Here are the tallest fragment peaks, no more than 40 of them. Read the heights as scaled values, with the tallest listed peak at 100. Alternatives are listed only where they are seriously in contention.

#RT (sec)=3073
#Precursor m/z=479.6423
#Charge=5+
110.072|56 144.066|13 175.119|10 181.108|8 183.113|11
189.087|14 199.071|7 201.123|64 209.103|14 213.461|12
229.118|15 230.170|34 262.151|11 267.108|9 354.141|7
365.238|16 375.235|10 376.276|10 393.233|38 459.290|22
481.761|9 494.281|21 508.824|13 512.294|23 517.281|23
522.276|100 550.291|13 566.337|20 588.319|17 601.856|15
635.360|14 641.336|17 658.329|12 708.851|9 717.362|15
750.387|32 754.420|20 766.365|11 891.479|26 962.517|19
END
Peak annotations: [(110.072, "imm H"), (175.119, "y1"), (181.108, "internal HA-CO"), (183.113, "internal IS-H2O"), (189.087, "internal TS"), (201.123, "internal IS"), (209.103, "internal HA"), (229.118, "internal ID"), (230.170, "intact tag"), (262.151, "y2"), (267.108, "internal EH"), (354.141, "internal SEH"), (365.238, "a1"), (375.235, "y3"), (393.233, "b1"), (481.761, "y8++"), (494.281, "a2"), (512.294, "y4"), (522.276, "b2"), (550.291, "y9++"), (635.360, "b3"), (641.336, "y5"), (658.329, "y11++"), (708.851, "y12++"), (750.387, "b4"), (754.420, "y6"), (766.365, "y13++"), (891.479, "y7"), (962.517, "y8")]
Interpretation: (+229.16)-YEIDLDTSEHAHLEHISR, probability 99%
Modified residues: a TMT 6/10/11-plex tag on the N-terminus; Chemical formula: C101[13C]4H161N28[15N]O35; Calculated mass: 2393.1814 Da; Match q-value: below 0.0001; Protein match: ATP-dependent 6-phosphofructokinase, muscle type (PFKM, Q867C9); Position in protein: 755-772; Organism: Equus caballus; Measured neutral mass: 2393.175 Da

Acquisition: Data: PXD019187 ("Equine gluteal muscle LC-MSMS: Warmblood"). Species: Equus caballus. Snap-frozen gluteal muscle in RIPA buffer; FASP trypsin digest; C18 desalting; TMT10 labelling, pooled; OFFGEL fractionation into 12 fractions; EASY-nLC 1200 C18 nano-LC; Q Exactive HF-X, top 20 HCD. Conditions of this sample: strain: Warmblood; material: gluteus medius muscle; mixed groups: myofibrillar myopathy and control horses in one TMT10 set; extract: RIPA buffer protein extract, tryptic peptides. For digestion, trypsin was used.